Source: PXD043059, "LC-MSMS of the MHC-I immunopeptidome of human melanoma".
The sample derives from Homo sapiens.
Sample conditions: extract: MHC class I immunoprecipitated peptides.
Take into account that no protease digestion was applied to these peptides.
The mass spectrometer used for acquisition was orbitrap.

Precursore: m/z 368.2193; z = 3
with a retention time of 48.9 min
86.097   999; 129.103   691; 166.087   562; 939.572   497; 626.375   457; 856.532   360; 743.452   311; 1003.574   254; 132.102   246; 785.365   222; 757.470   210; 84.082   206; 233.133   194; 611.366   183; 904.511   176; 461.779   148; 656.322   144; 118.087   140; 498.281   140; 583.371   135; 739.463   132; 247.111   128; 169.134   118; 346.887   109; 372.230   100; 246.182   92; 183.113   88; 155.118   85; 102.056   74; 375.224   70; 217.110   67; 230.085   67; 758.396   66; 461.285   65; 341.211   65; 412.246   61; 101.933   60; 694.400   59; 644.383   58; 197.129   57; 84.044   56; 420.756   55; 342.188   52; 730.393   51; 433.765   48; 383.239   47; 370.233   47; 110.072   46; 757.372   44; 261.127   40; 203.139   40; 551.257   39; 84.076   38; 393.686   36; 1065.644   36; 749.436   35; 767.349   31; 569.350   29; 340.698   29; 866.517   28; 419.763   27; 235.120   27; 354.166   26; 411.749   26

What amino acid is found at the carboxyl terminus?
Valine, V.

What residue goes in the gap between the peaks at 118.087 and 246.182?
The step is 128.095; lysine (K) has residue mass 128.095 and matches it.

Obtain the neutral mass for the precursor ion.
By the relation M = (m/z − 1.00728) × 3, M is 1101.636 Da.

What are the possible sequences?
VM[Oxidation]LGGRNIKV 0.99

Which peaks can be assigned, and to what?
84.08: imm. K-NH3; 86.10: imm. L/I; 118.09: y1; 183.11: b2-CH4SO; 246.18: y2; 247.11: b2; 342.19: b3-H2O; 346.89: precursor-CH4SO+++; 372.23: y7++; 743.45: y7; 856.53: y8; 939.57: y9-CH4SO; 1003.57: y9

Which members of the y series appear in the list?
y1, y2, y7, y8 and y9.

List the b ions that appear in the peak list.
b2.

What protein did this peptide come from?
Poly(U)-binding-splicing factor PUF60 (PUF60, Q9UHX1), residues 193 to 202.